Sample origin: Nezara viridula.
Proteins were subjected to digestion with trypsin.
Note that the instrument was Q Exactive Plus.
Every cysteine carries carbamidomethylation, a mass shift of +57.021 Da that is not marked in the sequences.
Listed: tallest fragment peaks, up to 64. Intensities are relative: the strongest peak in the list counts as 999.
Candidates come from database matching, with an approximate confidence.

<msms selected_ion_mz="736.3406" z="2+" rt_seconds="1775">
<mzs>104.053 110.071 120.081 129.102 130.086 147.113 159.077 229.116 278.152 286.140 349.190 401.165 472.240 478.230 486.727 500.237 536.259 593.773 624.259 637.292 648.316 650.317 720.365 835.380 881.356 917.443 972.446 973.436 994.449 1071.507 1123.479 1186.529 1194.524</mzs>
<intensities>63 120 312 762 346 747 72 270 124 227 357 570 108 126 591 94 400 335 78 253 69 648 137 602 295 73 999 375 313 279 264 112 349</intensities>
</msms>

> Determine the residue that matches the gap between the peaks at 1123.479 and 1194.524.
Observed 71.045, residue mass 71.037, matched to alanine (A).

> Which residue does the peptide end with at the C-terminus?
K = lysine.

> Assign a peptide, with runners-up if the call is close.
GDLDVHDEIEAMK - near certain, 99%

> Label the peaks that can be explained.
104.053 is immonium M, 110.071 is immonium H, 129.102 is y1-18, 130.086 is y1-17, 147.113 is y1, 229.116 is internal DL, 278.152 is y2, 286.140 is b3, 349.190 is y3, 401.165 is b4, 472.240 is a5, 478.230 is y4, 486.727 is y8^2, 500.237 is b5, 536.259 is y9^2, 593.773 is y10^2, 637.292 is b6, 650.317 is y11^2, 720.365 is y6, 835.380 is y7, 881.356 is b8, 972.446 is y8, 994.449 is b9, 1071.507 is y9, 1123.479 is b10, 1186.529 is y10, 1194.524 is b11

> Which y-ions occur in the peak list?
y1, y2, y3, y4, y6, y7, y8, y9, y10 and y11.

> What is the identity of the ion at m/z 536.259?
Assignment for m/z 536.259: y9^2, i.e. the last 9 residues (VHDEIEAMK), charge 2+.